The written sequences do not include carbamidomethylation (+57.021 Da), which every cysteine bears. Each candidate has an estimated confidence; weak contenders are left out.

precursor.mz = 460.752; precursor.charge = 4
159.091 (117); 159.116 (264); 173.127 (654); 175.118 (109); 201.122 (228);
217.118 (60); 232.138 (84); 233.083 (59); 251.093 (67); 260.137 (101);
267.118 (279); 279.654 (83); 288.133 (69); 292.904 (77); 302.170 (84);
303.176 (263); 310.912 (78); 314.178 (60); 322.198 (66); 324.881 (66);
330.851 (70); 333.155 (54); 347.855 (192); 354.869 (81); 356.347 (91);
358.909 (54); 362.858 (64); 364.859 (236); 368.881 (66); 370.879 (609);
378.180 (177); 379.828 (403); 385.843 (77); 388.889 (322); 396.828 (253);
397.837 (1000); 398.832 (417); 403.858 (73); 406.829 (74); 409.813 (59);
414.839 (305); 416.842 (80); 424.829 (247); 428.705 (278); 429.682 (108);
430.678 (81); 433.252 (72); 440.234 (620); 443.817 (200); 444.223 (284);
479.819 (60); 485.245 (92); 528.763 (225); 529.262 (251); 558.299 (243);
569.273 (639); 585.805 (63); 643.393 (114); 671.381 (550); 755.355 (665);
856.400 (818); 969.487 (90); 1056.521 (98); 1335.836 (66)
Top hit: KGQFPILSITWEHAGR, 99%
Modifications: none
Formula: C85H130N24O22
Calculated mass: 1838.9792 Da
Explained intensity: 52%
Measured neutral mass: 1838.979 Da
Stretches of unproven order: K1-Q3, F4-P5
Peaks accounted for: immonium W 159.091, LS-CO internal 173.127, y1 175.118, LS internal 201.122, y2 232.138, TW-CO internal 260.137, b5++ 279.654, TW internal 288.133, SIT internal 302.170, y3 303.176, b3 314.178, GQF internal 333.155, y6++ 378.180, y7++ 428.705, y4 440.234, b4-NH3 444.223, y8++ 485.245, y9++ 528.763, y9++ isotope 529.262, b5 558.299, y5 569.273, a6 643.393, b6 671.381, y6 755.355, y7 856.400, y8 969.487, y9 1056.521

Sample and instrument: The origin of the sample is Homo sapiens. Sample conditions: material: monocyte culture supernatant (secretome); method: SDS-PAGE in-gel digest, nanoLC-MS/MS Q Exactive HCD, label-free. Enzyme: trypsin. These are HCD spectra.